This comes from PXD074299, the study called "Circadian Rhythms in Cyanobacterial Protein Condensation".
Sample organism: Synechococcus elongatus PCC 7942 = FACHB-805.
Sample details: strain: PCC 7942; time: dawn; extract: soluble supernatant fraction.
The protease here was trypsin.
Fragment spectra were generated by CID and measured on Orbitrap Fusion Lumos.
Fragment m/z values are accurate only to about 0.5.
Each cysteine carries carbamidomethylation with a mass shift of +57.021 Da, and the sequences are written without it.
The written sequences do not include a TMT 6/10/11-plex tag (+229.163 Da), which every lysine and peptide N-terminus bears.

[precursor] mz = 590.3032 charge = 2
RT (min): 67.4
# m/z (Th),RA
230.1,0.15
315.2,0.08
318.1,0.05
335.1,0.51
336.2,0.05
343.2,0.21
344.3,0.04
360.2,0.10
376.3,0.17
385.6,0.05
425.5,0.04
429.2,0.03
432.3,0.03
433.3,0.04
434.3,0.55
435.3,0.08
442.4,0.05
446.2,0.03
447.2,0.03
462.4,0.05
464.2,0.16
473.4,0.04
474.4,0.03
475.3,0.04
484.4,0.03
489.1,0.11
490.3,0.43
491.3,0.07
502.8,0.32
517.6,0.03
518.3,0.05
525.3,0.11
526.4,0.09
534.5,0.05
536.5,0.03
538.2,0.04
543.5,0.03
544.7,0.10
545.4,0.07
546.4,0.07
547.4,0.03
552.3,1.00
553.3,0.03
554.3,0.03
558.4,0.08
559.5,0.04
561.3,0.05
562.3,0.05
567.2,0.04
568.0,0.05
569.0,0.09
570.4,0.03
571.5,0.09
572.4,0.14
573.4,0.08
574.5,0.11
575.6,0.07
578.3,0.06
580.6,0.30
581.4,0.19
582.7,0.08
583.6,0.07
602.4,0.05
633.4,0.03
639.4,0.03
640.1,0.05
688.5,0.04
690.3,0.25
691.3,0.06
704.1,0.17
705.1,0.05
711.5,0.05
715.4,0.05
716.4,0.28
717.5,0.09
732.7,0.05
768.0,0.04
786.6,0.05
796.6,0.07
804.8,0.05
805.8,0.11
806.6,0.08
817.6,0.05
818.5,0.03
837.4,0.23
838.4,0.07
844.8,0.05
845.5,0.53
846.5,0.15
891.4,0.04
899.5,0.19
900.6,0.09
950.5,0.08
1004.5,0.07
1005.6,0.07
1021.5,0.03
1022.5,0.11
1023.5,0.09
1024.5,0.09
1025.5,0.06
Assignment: LFPEECR
Chance of being right: 98%
Could also be: none
Calculated mass: 1178.5957 Da; Matched intensity: 31%; Backbone bonds with an ion: 5 of 6; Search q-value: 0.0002; Protein match: Alkaline phosphatase synthesis transcriptional regulatory protein SphR (sphR, P39663); Residues: 169-175; Protein's organism: Synechococcus elongatus
Matched peaks: 335.1: y2 | 464.2: y3 | 690.3: y5 | 837.4: y6 | 343.2: b1 | 490.3: b2 | 716.4: b4 | 845.5: b5 | 1005.6: b6 | 318.1: y2-NH3 | 446.2: y3-H2O | 315.2: a1 | 462.4: a2 | 491.3: b2 iso1 | 691.3: y5 iso1 | 717.5: b4 iso1 | 838.4: y6 iso1 | 846.5: b5 iso1